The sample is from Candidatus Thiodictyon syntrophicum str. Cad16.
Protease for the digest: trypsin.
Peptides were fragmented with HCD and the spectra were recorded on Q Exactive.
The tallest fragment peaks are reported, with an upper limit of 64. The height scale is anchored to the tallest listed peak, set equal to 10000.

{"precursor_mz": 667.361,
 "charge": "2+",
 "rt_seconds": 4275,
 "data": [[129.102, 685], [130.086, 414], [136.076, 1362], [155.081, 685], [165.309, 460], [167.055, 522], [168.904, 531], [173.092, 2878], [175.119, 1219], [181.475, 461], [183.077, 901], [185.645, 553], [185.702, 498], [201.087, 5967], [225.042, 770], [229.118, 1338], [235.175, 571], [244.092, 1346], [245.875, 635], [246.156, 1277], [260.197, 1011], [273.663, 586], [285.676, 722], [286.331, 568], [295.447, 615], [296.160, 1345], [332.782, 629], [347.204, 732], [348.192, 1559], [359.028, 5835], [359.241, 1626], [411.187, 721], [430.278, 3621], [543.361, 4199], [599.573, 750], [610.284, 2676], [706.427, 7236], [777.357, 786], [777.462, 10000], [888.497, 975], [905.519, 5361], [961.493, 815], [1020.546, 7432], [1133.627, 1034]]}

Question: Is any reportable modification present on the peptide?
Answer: No, none.

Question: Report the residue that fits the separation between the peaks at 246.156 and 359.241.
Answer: A gap of 113.085 fits leucine or isoleucine (L/I), residue mass 113.084.

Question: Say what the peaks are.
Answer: y1 +R = 175.12, y2 +A = 246.16, y3 +L = 359.24, y4 +A = 430.28, y5 +L = 543.36, y6 +Y = 706.43, y7 +A = 777.46, y8 +Q = 905.52, y9 +D = 1020.55, y10 +L = 1133.63, b2 +EA = 201.09, y8-NH3 = 888.50, b2-H2O = 183.08, b3-H2O = 296.16, b4-H2O = 411.19, b6-H2O = 610.28, a2 = 173.09, LD internal = 229.12, DQ internal = 244.09, AYL internal = 348.19, imm(Y) = 136.08

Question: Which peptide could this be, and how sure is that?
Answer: EALDQAYLALAR - confident

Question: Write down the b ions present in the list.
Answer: b2.

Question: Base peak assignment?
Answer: The signal at m/z 777.462 is annotated y7: the last 7 residues (AYLALAR), charge 1+.